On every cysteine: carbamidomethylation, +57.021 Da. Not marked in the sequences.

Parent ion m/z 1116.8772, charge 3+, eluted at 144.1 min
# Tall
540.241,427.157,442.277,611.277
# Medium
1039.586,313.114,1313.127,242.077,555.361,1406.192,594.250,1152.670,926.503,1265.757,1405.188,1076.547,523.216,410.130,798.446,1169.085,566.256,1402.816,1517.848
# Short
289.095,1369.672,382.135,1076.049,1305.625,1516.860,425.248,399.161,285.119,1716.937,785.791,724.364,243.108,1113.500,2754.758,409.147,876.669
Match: SN[Ammonia-loss]GANLAICQWGFDDEANHLLLQNELPAVR (70%)
Explained peaks: 442.277 y4; 555.361 y5; 798.446 y7; 926.503 y8; 1039.586 y9; 1152.670 y10; 1265.757 y11; 1402.816 y12; 1516.860 y13; 1716.937 y15; 1076.049 y19++; 1169.085 y20++; 1313.127 y22++; 1369.672 y23++; 1405.188 y24++; 242.077 b3; 313.114 b4; 427.157 b5; 540.241 b6; 611.277 b7; 724.364 b8; 425.248 y4-NH3; 409.147 b5-H2O; 410.130 b5-NH3; 523.216 b6-NH3; 594.250 b7-NH3; 285.119 a4; 399.161 a5; 243.108 int QN; 289.095 int CQ; 1076.547 y19++ M+1

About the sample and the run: Source organism: Sparus aurata. Sample conditions: material: skin mucus; treatment: hypoxia. Enzymatic digestion was performed using trypsin. Instrument for these spectra: Q Exactive.